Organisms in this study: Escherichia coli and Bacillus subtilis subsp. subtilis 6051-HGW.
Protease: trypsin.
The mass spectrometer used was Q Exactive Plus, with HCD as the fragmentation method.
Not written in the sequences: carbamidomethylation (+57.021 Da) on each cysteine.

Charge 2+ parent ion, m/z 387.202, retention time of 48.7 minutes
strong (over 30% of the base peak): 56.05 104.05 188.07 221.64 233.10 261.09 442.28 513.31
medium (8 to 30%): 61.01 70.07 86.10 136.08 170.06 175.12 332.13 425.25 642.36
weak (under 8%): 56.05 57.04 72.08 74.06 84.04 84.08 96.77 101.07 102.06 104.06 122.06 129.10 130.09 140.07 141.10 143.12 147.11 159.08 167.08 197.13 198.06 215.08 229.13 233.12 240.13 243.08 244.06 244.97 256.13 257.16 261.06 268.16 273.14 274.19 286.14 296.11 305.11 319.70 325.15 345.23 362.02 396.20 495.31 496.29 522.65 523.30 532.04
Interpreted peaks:
  175.12 y1
  274.19 y2
  345.23 y3
  442.28 y4
  221.64 y4(2+)
  513.31 y5
  257.16 y5(2+)
  642.36 y6
  261.09 b2
  332.13 b3
  425.25 y4-17
  496.29 y5-17
  243.08 b2-18
  233.10 a2
  268.16 internal PAV
  70.07 imm P
  72.08 imm V
  84.04 imm E-18
  102.06 imm E
  104.05 imm M
Interpretation: MEAPAVR
Probability: 99%
Formula: C32H56N10O10S
Monoisotopic mass: 772.3902 Da
Source protein: S-ribosylhomocysteine lyase (luxS, Q8X902)
Species: Escherichia coli
Neutral mass: 772.389 Da
Residues the ladder does not order: none